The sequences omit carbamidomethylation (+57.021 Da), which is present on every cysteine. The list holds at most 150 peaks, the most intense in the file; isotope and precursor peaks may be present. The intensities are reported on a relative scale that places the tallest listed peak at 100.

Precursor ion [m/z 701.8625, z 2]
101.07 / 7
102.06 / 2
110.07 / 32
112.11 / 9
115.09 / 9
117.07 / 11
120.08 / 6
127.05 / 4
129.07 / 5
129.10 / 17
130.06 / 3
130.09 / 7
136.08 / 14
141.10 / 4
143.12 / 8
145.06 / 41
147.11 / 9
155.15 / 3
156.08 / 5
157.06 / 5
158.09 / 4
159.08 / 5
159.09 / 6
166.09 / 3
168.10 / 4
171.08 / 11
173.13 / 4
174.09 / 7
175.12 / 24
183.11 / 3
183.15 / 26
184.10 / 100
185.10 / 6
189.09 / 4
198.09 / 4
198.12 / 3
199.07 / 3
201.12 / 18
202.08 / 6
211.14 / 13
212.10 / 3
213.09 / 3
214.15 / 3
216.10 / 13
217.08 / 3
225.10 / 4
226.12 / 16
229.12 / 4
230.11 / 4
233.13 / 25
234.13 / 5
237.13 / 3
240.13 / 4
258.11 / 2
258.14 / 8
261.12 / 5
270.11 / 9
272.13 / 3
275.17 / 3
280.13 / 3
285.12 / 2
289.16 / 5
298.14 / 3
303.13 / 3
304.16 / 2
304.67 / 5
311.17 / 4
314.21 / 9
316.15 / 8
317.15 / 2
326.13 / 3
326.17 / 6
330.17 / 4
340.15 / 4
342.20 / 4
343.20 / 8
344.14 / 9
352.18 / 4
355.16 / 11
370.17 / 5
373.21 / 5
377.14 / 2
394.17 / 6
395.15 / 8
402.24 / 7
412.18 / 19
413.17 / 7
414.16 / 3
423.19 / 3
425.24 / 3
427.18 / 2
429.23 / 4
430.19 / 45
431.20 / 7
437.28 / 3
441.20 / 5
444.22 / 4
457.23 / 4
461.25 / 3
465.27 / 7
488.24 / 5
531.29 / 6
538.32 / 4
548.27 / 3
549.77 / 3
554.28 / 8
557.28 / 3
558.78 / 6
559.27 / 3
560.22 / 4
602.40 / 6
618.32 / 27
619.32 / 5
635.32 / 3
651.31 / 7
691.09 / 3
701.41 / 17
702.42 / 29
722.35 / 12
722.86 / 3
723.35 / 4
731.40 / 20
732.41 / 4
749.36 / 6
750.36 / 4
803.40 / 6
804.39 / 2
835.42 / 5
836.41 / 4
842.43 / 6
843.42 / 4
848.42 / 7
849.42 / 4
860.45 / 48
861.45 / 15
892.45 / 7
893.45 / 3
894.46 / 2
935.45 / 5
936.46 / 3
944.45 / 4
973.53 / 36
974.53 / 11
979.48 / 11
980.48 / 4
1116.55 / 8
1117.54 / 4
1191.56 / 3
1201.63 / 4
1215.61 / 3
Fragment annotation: 102.06 [immonium E], 158.09 [y1-NH3], 174.09 [a2], 175.12 [y1], 202.08 [b2], 272.13 [y2-NH3], 289.16 [y2], 330.17 [EIS internal], 402.24 [y3], 412.18 [b3-H2O], 413.17 [b3-NH3], 429.23 [SK[+100.0160]I internal], 430.19 [b3], 431.20 [b3 isotope], 531.29 [y4], 618.32 [y5], 619.32 [y5 isotope], 731.40 [y6], 732.41 [y6 isotope], 842.43 [y7-H2O], 843.42 [y7-NH3], 860.45 [y7], 861.45 [y7 isotope], 973.53 [y8], 974.53 [y8 isotope], 1201.63 [y9]
Assignment: NSK[+100.0160]IEISELNR, very high, 99%
Molecular formula: C58H99N17O23; Share of listed intensity explained: 27%; Backbone bonds with an ion: 9 of 10; Protein's organism: Homo sapiens; Neutral mass: 1401.710 Da

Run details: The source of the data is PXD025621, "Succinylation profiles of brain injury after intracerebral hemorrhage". The origin of the sample is Mus musculus. The digestion used trypsin. MS instrument: Q Exactive HF | fragmentation: HCD.